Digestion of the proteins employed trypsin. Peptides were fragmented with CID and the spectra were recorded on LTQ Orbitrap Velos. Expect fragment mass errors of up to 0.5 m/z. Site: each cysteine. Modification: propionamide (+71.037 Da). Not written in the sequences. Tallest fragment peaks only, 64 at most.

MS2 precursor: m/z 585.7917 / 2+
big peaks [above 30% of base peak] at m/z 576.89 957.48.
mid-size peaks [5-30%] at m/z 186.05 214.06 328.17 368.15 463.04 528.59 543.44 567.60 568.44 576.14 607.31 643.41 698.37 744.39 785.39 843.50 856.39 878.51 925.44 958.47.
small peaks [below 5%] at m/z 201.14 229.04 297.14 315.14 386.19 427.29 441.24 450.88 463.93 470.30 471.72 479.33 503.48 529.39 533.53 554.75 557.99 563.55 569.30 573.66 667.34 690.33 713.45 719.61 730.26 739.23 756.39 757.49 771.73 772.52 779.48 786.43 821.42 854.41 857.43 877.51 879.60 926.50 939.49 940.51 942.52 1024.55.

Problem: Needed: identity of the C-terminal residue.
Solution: Lysine [K].

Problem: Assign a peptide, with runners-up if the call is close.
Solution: NVTASEQFFK
Certainty: 99%
Next best: -

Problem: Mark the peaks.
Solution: y8 957.48 | parent-H2O++ 576.89 | y7 856.39 | y6 785.39 | y8 13C 958.47 | b2 214.06 | a2 186.05 | y9++ 528.59 | b4-H2O 368.15 | y5 698.37 | y8-H2O 939.49 | y4 569.30 | b9 1024.55 | y7 13C 857.43 | b8 877.51 | y3 441.24 | b3 315.14 | y6 13C 786.43 | b7 730.26 | b4 386.19 | b3-H2O 297.14

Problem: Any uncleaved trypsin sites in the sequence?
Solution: There are none.